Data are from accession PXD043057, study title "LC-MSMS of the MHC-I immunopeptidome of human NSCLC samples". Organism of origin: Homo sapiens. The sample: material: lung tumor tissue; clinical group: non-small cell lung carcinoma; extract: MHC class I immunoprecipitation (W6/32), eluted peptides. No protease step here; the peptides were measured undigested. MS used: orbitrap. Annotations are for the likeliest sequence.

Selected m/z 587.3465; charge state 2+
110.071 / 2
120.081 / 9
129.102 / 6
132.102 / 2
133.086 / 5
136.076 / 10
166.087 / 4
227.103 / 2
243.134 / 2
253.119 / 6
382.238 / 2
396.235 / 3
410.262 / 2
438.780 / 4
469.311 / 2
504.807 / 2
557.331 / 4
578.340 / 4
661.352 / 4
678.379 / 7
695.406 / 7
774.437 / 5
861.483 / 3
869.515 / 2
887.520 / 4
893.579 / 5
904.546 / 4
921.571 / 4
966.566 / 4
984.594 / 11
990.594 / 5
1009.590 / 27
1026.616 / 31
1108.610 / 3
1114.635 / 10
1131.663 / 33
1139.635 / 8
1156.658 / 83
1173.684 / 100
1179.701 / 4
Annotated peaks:
| m/z | ion |
|---|---|
| 166.087 | y1 +F |
| 253.119 | y2 +S |
| 861.483 | y7 |
| 469.311 | b3 +RRR |
| 695.406 | b5 +PE |
| 921.571 | b7 +IL |
| 504.807 | b8^2 +S |
| 678.379 | b5-17 |
| 396.235 | b6-17^2 |
| 904.546 | b7-17 |
| 990.594 | b8-18 |
| 893.579 | a7 |
| 578.340 | p-18^2 |
| 1173.684 | p |
| 120.081 | immonium F |
Peptide: RRRPEILSF
Chance of being right: 0.90
Elemental formula: C52H88N18O13
Theoretical neutral mass: 1172.6778 Da
Precursor error: +0.5 ppm
Cleavages seen: 5 of 8
Protein match: Integrator complex subunit 1 (INTS1, Q8N201)
Order not fixed by the main ion series: P4-E5